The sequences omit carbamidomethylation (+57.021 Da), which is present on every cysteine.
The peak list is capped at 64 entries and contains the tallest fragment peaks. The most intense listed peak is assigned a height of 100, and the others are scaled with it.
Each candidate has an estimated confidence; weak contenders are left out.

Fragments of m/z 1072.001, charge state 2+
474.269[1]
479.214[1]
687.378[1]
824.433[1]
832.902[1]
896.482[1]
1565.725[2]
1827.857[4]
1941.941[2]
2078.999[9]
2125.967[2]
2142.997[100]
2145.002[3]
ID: SDIYVCM[Oxidation]ISYAHNVAAQGK, probability 90%
Monoisotopic mass: 2141.9874 Da
Bonds covered: 6 of 18
Protein's organism: Mus musculus
Order not fixed by the main ion series: S1-I3, C6-A11, N13-V14, A15-K19
Annotation: 2142.997 is prec, 1827.857 is y16, 1565.725 is y14, 824.433 is y8, 832.902 is y15 2+, 687.378 is y7, 479.214 is b4, 474.269 is y5

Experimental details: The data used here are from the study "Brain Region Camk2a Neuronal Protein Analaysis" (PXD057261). The material is from Mus musculus. Brain tissue sonicated in urea/SDS lysis buffer, lipid and nucleic acid removal, pre-clearing, enrichment of azide-labelled proteins on DBCO agarose beads, digestion, desalting; nanoElute C18 25 cm, 32 min gradient, timsTOF Pro DDA-PASEF. Experimental condition: extract: BONCAT-labelled protein enrichment (DBCO beads). Protein digestion was performed with trypsin. Spectrometer: timsTOF Pro.